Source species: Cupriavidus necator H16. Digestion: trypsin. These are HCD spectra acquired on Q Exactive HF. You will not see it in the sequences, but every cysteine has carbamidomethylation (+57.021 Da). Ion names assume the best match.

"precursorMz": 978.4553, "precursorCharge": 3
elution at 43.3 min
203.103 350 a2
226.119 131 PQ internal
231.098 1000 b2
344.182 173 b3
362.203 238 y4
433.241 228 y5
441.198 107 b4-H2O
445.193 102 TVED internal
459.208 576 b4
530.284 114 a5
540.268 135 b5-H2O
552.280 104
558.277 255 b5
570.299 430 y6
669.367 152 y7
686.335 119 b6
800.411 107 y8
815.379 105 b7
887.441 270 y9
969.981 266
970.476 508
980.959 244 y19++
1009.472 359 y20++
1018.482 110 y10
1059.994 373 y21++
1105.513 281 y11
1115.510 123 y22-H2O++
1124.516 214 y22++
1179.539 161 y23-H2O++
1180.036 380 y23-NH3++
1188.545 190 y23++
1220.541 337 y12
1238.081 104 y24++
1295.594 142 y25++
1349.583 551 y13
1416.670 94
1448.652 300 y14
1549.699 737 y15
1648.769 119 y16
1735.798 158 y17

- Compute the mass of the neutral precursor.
  2932.344 Da, found by subtracting 1.00728 from the m/z and multiplying the difference by 3.

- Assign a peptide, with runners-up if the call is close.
  TELDVQETGPQSVTVEDSMSMVHASAGK - 0.99

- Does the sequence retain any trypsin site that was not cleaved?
  The peptide contains none.